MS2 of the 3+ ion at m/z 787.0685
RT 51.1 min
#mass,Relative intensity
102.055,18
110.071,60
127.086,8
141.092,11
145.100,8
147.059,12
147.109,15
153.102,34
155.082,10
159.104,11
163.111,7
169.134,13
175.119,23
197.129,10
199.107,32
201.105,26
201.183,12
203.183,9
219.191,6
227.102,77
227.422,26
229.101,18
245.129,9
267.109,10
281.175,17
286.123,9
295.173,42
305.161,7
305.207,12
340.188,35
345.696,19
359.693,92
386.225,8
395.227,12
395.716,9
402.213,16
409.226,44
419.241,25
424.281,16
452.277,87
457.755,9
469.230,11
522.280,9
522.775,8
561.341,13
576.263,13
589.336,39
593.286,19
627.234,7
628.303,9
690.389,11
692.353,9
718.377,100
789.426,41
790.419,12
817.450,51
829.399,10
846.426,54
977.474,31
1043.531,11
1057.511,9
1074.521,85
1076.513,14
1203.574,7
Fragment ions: y1 +R (175.119), y3 +PF (419.241), y4 +C[Propionamide] (593.286), y5 +V (692.353), y7 +GP (846.426), y8 +M (977.474), y9 +P (1074.521), y10 +E (1203.574), b1 +[iTRAQ8plex]-F (452.277), b2 +H (589.336), b2++ (295.173), b3 +E (718.377), b3++ (359.693), b4 +V (817.450), b4++ (409.226), b5++ +P (457.755), b6 +E (1043.531), b6++ (522.280), y2-NH3 (305.161), y3-NH3 (402.213), y4-NH3 (576.263), y7-NH3 (829.399), y9-NH3 (1057.511), a1 (424.281), a2 (561.341), a3 (690.389), GP-CO internal (127.086), GP internal (155.082), VP-CO internal (169.134), VP internal (197.129), PE-CO internal (199.107), PM-CO internal (201.105), PE internal (227.102), PM internal (229.101), PF internal (245.129), HE internal (267.109), PMG internal (286.123), PEL internal (340.188), PELE internal (469.230), E immonium (102.055), H immonium (110.071)
Suggested sequence: [iTRAQ8plex]-FHEVPELEPMGPVC[Propionamide]PFR 0.75; alternatively something unlisted 0.25
Neutral mass: 2358.184 Da

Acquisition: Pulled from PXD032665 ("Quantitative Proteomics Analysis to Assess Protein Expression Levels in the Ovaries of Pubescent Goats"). The biological source of the sample is Capra hircus. Experimental condition: strain: Anhui white goat; material: ovary; itraq mix: prepubertal and pubertal ovaries. The digestion used trypsin. Data were collected on Q Exactive HF.